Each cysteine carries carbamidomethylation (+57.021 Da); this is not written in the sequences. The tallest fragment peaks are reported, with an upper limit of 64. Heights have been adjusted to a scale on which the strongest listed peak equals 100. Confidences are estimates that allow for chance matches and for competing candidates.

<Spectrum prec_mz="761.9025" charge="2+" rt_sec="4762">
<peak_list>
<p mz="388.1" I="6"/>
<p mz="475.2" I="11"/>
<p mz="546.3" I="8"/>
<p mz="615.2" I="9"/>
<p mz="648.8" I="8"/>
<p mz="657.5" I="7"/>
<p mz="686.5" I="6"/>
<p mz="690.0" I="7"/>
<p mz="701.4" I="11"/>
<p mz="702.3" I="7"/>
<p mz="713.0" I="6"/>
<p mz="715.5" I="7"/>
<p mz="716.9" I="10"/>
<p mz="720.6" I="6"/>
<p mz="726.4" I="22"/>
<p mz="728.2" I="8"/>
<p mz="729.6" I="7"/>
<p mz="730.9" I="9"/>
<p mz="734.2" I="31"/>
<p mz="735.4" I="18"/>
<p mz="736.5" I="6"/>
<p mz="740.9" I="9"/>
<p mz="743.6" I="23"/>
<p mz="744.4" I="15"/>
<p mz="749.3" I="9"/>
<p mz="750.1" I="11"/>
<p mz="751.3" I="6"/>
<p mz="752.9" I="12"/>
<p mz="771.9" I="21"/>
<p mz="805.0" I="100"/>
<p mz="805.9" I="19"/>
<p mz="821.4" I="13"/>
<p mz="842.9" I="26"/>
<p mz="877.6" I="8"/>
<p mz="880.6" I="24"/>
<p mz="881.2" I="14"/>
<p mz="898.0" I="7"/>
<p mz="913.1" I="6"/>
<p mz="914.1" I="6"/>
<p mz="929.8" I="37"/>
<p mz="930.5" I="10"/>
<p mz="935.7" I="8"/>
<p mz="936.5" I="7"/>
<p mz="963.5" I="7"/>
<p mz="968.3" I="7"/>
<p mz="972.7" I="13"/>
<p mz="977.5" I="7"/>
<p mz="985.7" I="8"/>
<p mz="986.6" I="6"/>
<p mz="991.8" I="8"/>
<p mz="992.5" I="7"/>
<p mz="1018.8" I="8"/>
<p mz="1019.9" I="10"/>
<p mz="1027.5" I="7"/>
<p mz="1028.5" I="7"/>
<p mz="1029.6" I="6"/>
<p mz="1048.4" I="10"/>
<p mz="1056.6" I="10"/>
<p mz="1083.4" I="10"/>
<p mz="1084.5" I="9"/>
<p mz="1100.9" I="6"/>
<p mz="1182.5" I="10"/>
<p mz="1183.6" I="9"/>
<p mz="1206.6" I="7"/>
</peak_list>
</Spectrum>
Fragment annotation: y4 = 388.1; y5 = 475.2; y6 = 546.3; y9 = 877.6; y10 = 992.5; y15++ = 726.4; b10 = 977.5; b11 = 1048.4; b13 = 1206.6; precursor-H2O++ = 752.9
Possible identities:
* AAFAGLDAFLASAAAR	fair
Measured neutral mass: 1521.790 Da

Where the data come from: Protein digestion was performed with trypsin. Spectra were acquired by CID fragmentation. Fragments were measured at unit resolution, so match them within 0.5 m/z.